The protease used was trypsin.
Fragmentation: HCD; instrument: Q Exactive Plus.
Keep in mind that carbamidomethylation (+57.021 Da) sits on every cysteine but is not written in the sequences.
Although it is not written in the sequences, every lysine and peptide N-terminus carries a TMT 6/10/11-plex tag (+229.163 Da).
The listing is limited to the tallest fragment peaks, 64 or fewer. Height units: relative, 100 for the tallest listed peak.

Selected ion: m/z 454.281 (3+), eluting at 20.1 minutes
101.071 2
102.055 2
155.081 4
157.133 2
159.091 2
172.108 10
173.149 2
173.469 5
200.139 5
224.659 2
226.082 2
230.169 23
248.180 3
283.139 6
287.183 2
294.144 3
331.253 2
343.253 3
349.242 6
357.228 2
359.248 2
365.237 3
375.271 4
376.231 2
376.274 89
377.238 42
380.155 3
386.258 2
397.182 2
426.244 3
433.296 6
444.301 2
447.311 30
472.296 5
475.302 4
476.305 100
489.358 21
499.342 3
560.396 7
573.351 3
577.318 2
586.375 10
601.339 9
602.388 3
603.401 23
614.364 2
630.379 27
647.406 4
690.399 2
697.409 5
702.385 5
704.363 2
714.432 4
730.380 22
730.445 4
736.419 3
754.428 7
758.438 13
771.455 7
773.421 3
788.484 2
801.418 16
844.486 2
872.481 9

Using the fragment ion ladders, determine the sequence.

The precursor is at m/z 454.281, its charge is 3+, and its neutral mass is 1359.821 Da.

Reading the y ions from the C-terminus, with water plus a proton (19.018) as the start:
y1 376.274: +357.256 = K(+229.16)
y2 489.358: +113.084 = L/I
y3 603.401: +114.043 = N
y5 788.484: +185.083 = a gap that could be A + N, or G + Q
The last y ion falls 572.34 short of MH+, which corresponds to a stretch of undetermined residues

Reading from the N-terminal end, the b series starts at a proton (1.007):
b1 377.238: +376.231 = F with the terminal +229.16
b2 476.305: +99.067 = V
b4 630.379: +154.074 = a gap that could be G + P
b5 758.438: +128.059 = Q
b6 872.481: +114.043 = N
Last b ion to whole peptide (MH+, less water): 470.34 = a gap that could be K(+229.16) + L/I

Given the precursor mass, the b ion at 476.305 and the y ion at 788.484 break bonds that are 97.05 apart: P
Given the precursor mass, the b ion at 630.379 and the y ion at 788.484 break bonds that are 57.03 apart: G

This spectrum was matched to FVPGQNIK, which has a computed mass of 1359.828 Da. The mass differences alone cannot distinguish L from I.

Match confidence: almost certain
Interpreted peaks: [(101.071, "imm(Q)"), (155.081, "internal-PG"), (230.169, "tag ion"), (283.139, "internal-PGQ"), (349.242, "a1"), (359.248, "y1-NH3"), (376.274, "y1"), (377.238, "b1"), (397.182, "internal-PGQN"), (476.305, "b2"), (489.358, "y2"), (586.375, "y3-NH3"), (602.388, "a4"), (603.401, "y3"), (630.379, "b4"), (714.432, "y4-NH3"), (730.445, "a5"), (758.438, "b5"), (771.455, "y5-NH3"), (788.484, "y5"), (844.486, "a6"), (872.481, "b6")]